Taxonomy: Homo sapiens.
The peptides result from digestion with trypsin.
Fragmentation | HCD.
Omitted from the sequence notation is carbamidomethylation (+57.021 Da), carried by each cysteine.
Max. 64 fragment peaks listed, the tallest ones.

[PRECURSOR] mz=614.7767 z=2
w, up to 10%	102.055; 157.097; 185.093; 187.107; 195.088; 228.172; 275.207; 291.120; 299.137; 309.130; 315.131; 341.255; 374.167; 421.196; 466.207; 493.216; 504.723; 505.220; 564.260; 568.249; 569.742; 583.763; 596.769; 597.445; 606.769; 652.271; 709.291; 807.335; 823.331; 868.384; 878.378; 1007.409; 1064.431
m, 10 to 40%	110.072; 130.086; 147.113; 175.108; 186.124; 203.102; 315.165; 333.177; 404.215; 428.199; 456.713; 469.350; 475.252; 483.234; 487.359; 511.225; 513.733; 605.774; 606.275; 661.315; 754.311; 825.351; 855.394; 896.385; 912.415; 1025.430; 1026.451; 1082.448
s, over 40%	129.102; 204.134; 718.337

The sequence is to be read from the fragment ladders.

Precursor m/z 614.7767, charge 2+, neutral mass 1227.539 Da.

The y ions, taken from the C-terminus, build up from water plus a proton (19.018):
y1 147.113: +128.095 = K
y2 204.134: +57.021 = G
y3 333.177: +129.043 = E
y4 404.215: +71.038 = A
y5 475.252: +71.037 = A
y? 661.315: +186.063 = possibly W, or A + D, or E + G
y? 718.337: +57.022 = G
y? 855.394: +137.057 = H
y? 912.415: +57.021 = G
y? 1026.451: +114.036 = N
Between the last y ion and the whole peptide (MH+): 202.10 = possibly A + M, or T + T

With a proton (1.007) as the starting point, the b ladder from the N-terminus reads:
b2 203.102: +202.095 = possibly A + M, or T + T
b4 374.167: +171.065 = possibly G + N
b5 511.225: +137.058 = H
b6 568.249: +57.024 = G
b? 754.311: +186.062 = possibly W, or A + D, or E + G
b? 825.351: +71.040 = A
b? 896.385: +71.034 = A
b? 1025.430: +129.045 = E
b? 1082.448: +57.018 = G
Beyond the last b ion, up to the whole peptide (MH+, less water): 128.09 = K

Putting the steps together: [gap 202.095]NGHG[gap 186.062]AAEGK. This is not a full sequence.

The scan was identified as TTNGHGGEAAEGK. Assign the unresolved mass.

Gap 202.095 -> TT (202.095)
Gap 186.062 -> GE (186.064)
The peptide's calculated mass is 1227.548 Da.

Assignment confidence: 99%
What each peak is: y1 (147.113); y2 (204.134); y3 (333.177); y4 (404.215); y5 (475.252); y7 (661.315); y8 (718.337); y9 (855.394); y9++ (428.199); y10 (912.415); y10++ (456.713); y11 (1026.451); y11++ (513.733); y12++ (564.260); b2 (203.102); b4 (374.167); b5 (511.225); b6 (568.249); b8 (754.311); b9 (825.351); b10 (896.385); b11 (1025.430); b12 (1082.448); y1-H2O (129.102); y1-NH3 (130.086); y2-H2O (186.124); y2-NH3 (187.107); y3-H2O (315.165); y11-H2O++ (504.723); y11-NH3++ (505.220); b2-H2O (185.093); b3-H2O (299.137); b5-H2O (493.216); b9-H2O (807.335); b10-H2O (878.378); b11-H2O (1007.409); b12-H2O (1064.431); a2 (175.108); a5 (483.234); parent-H2O++ (605.774); parent-NH3++ (606.275); internal GH (195.088); internal NGH (309.130); internal GGEA (315.131); imm E (102.055); imm H (110.072)